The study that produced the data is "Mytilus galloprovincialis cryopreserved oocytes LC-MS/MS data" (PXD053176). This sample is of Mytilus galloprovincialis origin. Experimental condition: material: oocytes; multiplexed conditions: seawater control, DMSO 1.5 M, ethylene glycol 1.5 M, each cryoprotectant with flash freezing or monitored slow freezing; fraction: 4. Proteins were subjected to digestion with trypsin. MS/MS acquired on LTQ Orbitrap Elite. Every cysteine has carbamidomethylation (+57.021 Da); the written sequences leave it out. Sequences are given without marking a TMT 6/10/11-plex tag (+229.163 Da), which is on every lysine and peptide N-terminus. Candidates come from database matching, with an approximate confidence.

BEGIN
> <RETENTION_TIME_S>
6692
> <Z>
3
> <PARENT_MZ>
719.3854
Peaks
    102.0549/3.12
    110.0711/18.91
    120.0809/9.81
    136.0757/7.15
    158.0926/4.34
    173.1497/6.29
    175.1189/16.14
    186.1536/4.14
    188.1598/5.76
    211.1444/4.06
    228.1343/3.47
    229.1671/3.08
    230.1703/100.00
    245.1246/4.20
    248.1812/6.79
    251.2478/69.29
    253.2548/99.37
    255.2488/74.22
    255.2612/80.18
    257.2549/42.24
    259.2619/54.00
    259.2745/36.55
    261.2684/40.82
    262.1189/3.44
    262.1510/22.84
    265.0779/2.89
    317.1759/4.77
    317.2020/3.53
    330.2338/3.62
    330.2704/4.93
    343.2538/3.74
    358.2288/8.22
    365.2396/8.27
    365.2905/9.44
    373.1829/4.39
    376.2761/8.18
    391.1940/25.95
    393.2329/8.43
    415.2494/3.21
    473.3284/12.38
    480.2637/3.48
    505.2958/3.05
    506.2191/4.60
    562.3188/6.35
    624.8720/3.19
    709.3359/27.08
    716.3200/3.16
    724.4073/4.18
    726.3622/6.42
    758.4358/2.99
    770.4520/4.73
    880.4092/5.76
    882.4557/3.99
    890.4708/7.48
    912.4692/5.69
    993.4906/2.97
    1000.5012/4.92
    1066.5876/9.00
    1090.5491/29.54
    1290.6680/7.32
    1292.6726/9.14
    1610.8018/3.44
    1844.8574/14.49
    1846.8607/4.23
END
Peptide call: YSNDKPIFNLDESR
Conf.: 0.99
Other possibilities: none
Calculated mass: 2155.1315 Da
Precursor error: +1.3 ppm
Cleavages seen: 10 of 13
From protein: Alpha-mannosidase (MGAL_10B082216, A0A8B6DBK2)
Location: 646-659
Residues whose order the peaks leave open: N3-D4, F8-L10
Annotation: 102.0549 -> immonium E, 120.0809 -> immonium F, 136.0757 -> immonium Y, 158.0926 -> y1-17, 175.1189 -> y1, 230.1703 -> tag ion, 245.1246 -> y2-17, 262.1510 -> y2, 365.2396 -> a1, 373.1829 -> y3-18, 391.1940 -> y3, 393.2329 -> b1, 480.2637 -> b2, 506.2191 -> y4, 709.3359 -> b4, 716.3200 -> y6-17, 724.4073 -> y10(2+), 880.4092 -> y7, 882.4557 -> y13(2+), 993.4906 -> y8, 1066.5876 -> b5, 1090.5491 -> y9